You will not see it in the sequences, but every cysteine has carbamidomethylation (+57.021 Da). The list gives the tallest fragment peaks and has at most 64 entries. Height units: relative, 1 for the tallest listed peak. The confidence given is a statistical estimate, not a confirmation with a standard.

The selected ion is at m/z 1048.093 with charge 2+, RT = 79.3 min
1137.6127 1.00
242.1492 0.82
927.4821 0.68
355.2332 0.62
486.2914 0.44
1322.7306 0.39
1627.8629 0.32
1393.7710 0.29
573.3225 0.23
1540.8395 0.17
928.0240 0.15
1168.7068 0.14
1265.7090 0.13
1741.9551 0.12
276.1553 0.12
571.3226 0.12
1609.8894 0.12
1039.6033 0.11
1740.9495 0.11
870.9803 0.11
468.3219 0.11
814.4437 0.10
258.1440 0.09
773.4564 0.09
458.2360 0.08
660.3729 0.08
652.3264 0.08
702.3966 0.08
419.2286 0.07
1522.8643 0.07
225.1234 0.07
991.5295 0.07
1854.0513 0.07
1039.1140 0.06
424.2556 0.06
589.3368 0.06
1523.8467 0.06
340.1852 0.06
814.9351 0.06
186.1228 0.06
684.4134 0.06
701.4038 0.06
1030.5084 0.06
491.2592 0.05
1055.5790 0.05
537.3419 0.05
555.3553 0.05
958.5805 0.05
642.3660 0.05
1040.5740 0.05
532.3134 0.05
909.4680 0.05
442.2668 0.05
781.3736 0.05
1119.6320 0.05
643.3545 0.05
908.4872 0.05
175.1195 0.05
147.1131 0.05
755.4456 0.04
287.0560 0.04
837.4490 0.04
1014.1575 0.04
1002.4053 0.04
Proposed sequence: IQILSFAGKPLPQESPIEK - 99%
Molecular formula: C97H159N23O28
Calculated mass: 2094.1725 Da
Cleavages seen: 14 of 18
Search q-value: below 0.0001
Protein: Amine oxidase [copper-containing] 3 (Aoc3, O70423)
Position in protein: 605-623
Species: Mus musculus
Precursor neutral mass: 2094.171 Da
Residues the ladder does not order: I1-Q2, P12-E14, P16-I17
Explained peaks:
* 147.1131 = y1
* 276.1553 = y2
* 486.2914 = y4
* 573.3225 = y5
* 927.4821 = y8
* 1040.5740 = y9
* 1137.6127 = y10
* 1265.7090 = y11
* 1322.7306 = y12
* 1393.7710 = y13
* 1540.8395 = y14
* 1627.8629 = y15
* 814.4437 = y15^2
* 1740.9495 = y16
* 870.9803 = y16^2
* 1854.0513 = y17
* 242.1492 = b2
* 355.2332 = b3
* 468.3219 = b4
* 555.3553 = b5
* 773.4564 = b7
* 958.5805 = b9
* 1168.7068 = b11
* 1522.8643 = b14
* 1609.8894 = b15
* 258.1440 = y2-18
* 909.4680 = y8-18
* 225.1234 = b2-17
* 537.3419 = b5-18
* 684.4134 = b6-18
* 755.4456 = b7-18
* 186.1228 = internal-GK
* 340.1852 = internal-PIE
* 419.2286 = internal-LSFA
* 442.2668 = internal-QILS
* 652.3264 = internal-PLPQES
* 1741.9551 = y16 isotope

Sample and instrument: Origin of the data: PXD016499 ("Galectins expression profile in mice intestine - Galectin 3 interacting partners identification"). In terms of species, the sample is from Mus musculus. Sample details: strain: C57BL/6; material: jejunum enterocytes. The digesting enzyme was trypsin. Method used for fragmentation: HCD.